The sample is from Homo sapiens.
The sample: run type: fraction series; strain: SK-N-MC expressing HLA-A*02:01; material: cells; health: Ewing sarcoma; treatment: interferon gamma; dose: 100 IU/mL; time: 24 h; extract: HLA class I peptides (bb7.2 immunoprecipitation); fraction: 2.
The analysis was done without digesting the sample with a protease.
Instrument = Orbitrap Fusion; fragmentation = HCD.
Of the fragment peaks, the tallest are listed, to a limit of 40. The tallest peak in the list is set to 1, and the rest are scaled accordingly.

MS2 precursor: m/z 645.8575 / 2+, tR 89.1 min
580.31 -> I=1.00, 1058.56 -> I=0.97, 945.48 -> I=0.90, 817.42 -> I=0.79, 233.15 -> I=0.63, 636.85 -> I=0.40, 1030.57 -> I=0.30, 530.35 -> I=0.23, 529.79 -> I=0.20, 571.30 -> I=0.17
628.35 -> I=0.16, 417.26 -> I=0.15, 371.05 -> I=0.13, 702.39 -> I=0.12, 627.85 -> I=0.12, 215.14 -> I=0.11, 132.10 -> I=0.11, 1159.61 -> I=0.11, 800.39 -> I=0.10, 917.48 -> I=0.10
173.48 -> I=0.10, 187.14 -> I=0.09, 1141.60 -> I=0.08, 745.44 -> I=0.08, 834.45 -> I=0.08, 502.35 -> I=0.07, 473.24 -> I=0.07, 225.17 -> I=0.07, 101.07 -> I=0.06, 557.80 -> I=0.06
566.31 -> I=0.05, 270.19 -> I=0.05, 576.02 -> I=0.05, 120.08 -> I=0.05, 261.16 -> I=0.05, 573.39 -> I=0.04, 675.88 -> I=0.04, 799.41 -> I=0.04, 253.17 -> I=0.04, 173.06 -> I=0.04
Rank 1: RLFLDGDQLTL (confidence 0.99)
PTMs: none | Chemical formula: C58H95N15O18 | Calculated monoisotopic mass: 1289.6980 Da | Precursor mass error: +1.9 ppm | Explained intensity: 89% | Bonds covered: 8 of 10 | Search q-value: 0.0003 | Protein: Chloride intracellular channel protein 2 (CLIC2, O15247) | Protein positions: 171-181 | Organism: Homo sapiens | Precursor neutral mass: 1289.700 Da
Ion assignments: 101.07 = immonium Q, 120.08 = immonium F, 132.10 = y1+, 173.06 = int(DG), 215.14 = y2-H2O+, 233.15 = y2+, 253.17 = b2-NH3+, 261.16 = int(LF), 270.19 = b2+, 417.26 = b3+, 473.24 = b8++, 502.35 = a4+, 529.79 = b9++, 530.35 = b4+, 571.30 = y5-H2O+, 580.31 = b10++, 628.35 = b5-NH3+, 636.85 = parent-H2O++, 702.39 = b6+, 799.41 = b7-H2O+, 800.39 = b7-NH3+, 817.42 = b7+, 917.48 = a8+, 945.48 = b8+, 1030.57 = a9+, 1058.56 = b9+, 1141.60 = b10-H2O+, 1159.61 = b10+